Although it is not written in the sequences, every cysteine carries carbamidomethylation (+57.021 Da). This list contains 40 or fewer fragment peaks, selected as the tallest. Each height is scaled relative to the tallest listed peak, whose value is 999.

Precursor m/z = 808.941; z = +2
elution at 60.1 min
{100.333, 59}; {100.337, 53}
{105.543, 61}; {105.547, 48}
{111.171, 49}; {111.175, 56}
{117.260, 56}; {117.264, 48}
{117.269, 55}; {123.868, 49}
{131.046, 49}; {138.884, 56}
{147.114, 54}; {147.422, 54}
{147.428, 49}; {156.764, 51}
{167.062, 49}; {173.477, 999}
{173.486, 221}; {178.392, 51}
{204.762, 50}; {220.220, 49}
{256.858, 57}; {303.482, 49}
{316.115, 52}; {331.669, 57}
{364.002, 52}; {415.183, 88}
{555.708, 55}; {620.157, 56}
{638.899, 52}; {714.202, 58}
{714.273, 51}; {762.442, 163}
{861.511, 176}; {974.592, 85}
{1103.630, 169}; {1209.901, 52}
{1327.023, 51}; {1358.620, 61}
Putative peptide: VGEEVEIVGIKDTTK, highly likely
Formula: C70H121N17O26; Calculated mass: 1615.8669 Da; Intensity explained: 22%; Cleavages seen: 6 of 14; Protein match: Elongation factor Tu (tuf, Q727D5); Taxon: Nitratidesulfovibrio vulgaris; Residues whose order the peaks leave open: V1-E4, G9-T14
Matched peaks: y1 at 147.114, int. GEE at 316.115, b4 at 415.183, y7 at 762.442, y8 at 861.511, y9 at 974.592, y10 at 1103.630

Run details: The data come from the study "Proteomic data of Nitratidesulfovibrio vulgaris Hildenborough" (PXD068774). The sample was taken from Nitratidesulfovibrio vulgaris str. Hildenborough. Sample conditions: strain: Hildenborough DSM 644; material: whole cell pellet; treatment: no sulfamethoxazole; dose: 0 µM; medium: hydrogen, acetate, sulfate; time: day 31, late stationary phase; extract: tryptic digest of crude extract. Enzyme used for proteolysis: trypsin. Acquisition details: instrument Orbitrap Fusion, fragmentation HCD.